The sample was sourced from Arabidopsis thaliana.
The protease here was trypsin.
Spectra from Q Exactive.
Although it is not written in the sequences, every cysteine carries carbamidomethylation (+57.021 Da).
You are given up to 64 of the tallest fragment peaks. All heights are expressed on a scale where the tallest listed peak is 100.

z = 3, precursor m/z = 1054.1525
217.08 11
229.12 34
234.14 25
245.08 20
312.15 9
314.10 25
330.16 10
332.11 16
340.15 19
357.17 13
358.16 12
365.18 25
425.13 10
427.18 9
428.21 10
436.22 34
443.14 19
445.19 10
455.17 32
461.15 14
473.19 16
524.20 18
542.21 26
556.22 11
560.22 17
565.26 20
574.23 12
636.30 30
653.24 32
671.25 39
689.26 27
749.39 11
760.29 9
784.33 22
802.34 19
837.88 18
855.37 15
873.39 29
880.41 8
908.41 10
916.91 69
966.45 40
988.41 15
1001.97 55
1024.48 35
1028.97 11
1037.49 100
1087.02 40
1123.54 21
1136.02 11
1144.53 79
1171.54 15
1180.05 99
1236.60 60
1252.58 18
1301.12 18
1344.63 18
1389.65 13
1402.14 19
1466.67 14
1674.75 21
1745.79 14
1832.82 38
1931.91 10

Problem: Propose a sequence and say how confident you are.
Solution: EVEDSELADVAAVSAGNNHEVGSMIAEAMSK - very high, 99%

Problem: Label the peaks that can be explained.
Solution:
int. SE: 217.08
b2+: 229.12
y2+: 234.14
int. ED: 245.08
int. EDS-H2O: 314.10
a3+: 330.16
int. EDS: 332.11
b3-H2O+: 340.15
int. ADVA: 357.17
b3+: 358.16
y3+: 365.18
y4+: 436.22
a4+: 445.19
b4-H2O+: 455.17
int. EDSE: 461.15
b4+: 473.19
b5-H2O+: 542.21
b5+: 560.22
y5+: 565.26
y6+: 636.30
b6-H2O+: 671.25
b6+: 689.26
y7+: 749.39
b7-H2O+: 784.33
b7+: 802.34
y16++: 837.88
b8-H2O+: 855.37
y18-NH3++: 908.41
y18++: 916.91
y19++: 966.45
b9+: 988.41
y20++: 1001.97
y10+: 1024.48
y21-NH3++: 1028.97
y21++: 1037.49
y22++: 1087.02
y11+: 1123.54
y23-NH3++: 1136.02
y23++: 1144.53
y24-NH3++: 1171.54
y24++: 1180.05
y25++: 1236.60
y12+: 1252.58
y26++: 1301.12
y27++: 1344.63
y13+: 1389.65
y28++: 1402.14
y29++: 1466.67
y16+: 1674.75
y17+: 1745.79
y18+: 1832.82

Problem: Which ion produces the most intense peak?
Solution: Assignment for m/z 1037.49: y21++, i.e. the last 21 residues (AAVSAGNNHEVGSMIAEAMSK), charge 2+.